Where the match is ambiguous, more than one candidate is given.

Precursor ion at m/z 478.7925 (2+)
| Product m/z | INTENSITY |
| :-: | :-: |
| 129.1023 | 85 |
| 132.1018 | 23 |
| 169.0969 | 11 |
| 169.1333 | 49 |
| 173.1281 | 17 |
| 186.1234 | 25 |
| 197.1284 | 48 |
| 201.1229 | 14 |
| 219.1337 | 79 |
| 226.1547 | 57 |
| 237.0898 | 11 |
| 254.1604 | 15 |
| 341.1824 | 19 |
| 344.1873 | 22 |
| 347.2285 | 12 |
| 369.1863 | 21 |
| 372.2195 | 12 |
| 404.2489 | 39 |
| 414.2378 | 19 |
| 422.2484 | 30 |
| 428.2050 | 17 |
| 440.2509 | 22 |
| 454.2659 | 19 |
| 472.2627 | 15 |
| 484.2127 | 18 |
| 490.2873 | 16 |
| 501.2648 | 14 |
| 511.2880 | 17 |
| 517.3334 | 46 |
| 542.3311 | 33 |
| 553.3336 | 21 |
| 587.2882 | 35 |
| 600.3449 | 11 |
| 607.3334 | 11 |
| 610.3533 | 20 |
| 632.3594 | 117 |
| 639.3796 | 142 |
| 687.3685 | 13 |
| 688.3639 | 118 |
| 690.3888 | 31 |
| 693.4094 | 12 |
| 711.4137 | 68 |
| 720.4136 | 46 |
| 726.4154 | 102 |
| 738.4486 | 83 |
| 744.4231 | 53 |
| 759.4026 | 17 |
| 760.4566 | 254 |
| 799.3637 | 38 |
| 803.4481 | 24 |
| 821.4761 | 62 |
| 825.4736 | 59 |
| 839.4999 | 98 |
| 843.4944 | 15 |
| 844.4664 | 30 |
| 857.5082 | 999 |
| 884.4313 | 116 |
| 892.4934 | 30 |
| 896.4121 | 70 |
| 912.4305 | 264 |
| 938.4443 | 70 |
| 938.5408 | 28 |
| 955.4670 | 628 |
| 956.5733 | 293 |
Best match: VPKDLGKSL (prob. 0.99)
Calculated mass: 955.5702 Da
Error: +0.2 ppm
Intensity explained: 52%
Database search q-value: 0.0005
From protein: Potassium voltage-gated channel subfamily KQT member 5 (KCNQ5, Q9NR82)
Protein positions: 822-830
Protein's organism: Homo sapiens
Precursor neutral mass: 955.570 Da
What each peak is: 132.1018 y1, 219.1337 y2, 347.2285 y3, 404.2489 y4, 517.3334 y5, 632.3594 y6, 760.4566 y7, 857.5082 y8, 197.1284 b2, 440.2509 b4, 553.3336 b5, 610.3533 b6, 738.4486 b7, 201.1229 y2-H2O, 372.2195 y7-NH3++, 839.4999 y8-H2O, 169.1333 a2, 956.5733 prec, 186.1234 internal GK, 226.1547 internal PK, 341.1824 internal PKD, 454.2659 internal PKDL, 511.2880 internal PKDLG, 639.3796 internal PKDLGK

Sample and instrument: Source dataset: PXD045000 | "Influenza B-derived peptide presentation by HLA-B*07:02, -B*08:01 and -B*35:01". Sample origin: Homo sapiens. Prep note: protease digestion skipped. MS used: Q Exactive.